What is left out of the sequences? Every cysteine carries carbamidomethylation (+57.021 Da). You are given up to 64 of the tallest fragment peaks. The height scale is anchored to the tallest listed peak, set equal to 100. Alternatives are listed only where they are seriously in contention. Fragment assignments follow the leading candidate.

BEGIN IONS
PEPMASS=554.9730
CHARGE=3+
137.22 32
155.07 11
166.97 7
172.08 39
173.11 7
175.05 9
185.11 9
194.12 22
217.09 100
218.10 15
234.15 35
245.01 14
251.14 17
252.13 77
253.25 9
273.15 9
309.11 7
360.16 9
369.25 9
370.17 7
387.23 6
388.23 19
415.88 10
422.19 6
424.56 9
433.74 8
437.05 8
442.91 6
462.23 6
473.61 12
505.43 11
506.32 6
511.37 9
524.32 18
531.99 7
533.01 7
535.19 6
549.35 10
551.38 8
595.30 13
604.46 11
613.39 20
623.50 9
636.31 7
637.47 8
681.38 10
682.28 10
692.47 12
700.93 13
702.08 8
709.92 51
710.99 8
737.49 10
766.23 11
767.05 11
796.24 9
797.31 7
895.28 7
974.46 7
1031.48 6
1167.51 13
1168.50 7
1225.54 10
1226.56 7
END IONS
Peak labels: 155.07 = y1, 252.13 = y2, 388.23 = y3, 524.32 = y4, 623.50 = y5, 737.49 = y6, 369.25 = y6(2+), 433.74 = y7(2+), 1225.54 = y10, 613.39 = y10(2+), 681.38 = y11(2+), 709.92 = y12(2+), 473.61 = y12(3+), 766.23 = y13(2+), 245.01 = b2, 797.31 = b7, 234.15 = y2-H2O, 604.46 = y10-H2O(2+), 700.93 = y12-H2O(2+), 535.19 = b5-H2O, 217.09 = a2, 1226.56 = y10 13C
ID: MLGK(+8.01)DEDENVK(+8.01)K(+8.01)PK(+8.01)
Match probability: 0.99
Competing matches: none
Molecular formula: C45[13C]24H119N11[15N]8O24S | Calculated monoisotopic mass: 1661.8964 Da | Intensity explained: 52% | Order taken from the database: D5-D7

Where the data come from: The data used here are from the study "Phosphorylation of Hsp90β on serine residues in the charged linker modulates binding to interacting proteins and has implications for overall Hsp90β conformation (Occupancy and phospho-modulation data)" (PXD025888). Material from Homo sapiens was analysed. MS used: Orbitrap Fusion. Fragment masses are of low resolution, good to about 0.5 m/z.